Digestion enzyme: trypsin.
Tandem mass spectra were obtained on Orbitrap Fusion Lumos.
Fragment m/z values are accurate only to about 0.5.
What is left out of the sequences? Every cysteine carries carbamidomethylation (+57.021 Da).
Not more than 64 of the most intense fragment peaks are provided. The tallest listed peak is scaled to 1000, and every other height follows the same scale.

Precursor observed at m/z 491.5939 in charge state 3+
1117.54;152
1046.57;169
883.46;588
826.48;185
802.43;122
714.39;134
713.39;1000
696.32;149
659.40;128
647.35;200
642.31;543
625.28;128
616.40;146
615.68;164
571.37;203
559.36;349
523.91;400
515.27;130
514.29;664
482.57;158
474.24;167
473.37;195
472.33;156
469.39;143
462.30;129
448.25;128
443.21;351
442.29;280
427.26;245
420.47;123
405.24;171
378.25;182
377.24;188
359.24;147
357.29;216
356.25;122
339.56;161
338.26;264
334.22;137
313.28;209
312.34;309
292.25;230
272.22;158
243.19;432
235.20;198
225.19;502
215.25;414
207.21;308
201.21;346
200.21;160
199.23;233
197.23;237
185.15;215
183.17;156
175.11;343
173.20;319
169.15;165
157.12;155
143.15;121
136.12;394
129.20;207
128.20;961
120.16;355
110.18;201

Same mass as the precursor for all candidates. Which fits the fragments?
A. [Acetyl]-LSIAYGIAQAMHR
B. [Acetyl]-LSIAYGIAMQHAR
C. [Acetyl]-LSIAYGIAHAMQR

A - [Acetyl]-LSIAYGIAQAMHR.

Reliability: 85%
Matched peaks: 175.11 is y1 +R | 312.34 is y2 +H | 443.21 is y3 +M | 514.29 is y4 +A | 642.31 is y5 +Q | 713.39 is y6 +A | 357.29 is y6²⁺ | 826.48 is y7 +I | 883.46 is y8 +G | 442.29 is y8²⁺ | 1046.57 is y9 +Y | 523.91 is y9²⁺ | 1117.54 is y10 +A | 559.36 is y10²⁺ | 615.68 is y11²⁺ +I | 659.40 is y12²⁺ +S | 243.19 is b2 +[Acetyl]-LS | 356.25 is b3 +I | 427.26 is b4 +A | 647.35 is b6 +YG | 625.28 is y5-NH3 | 696.32 is y6-NH3 | 338.26 is b3-H2O | 128.20 is a1 | 215.25 is a2 | 110.18 is immonium H | 136.12 is immonium Y | 515.27 is y4 isotope | 714.39 is y6 isotope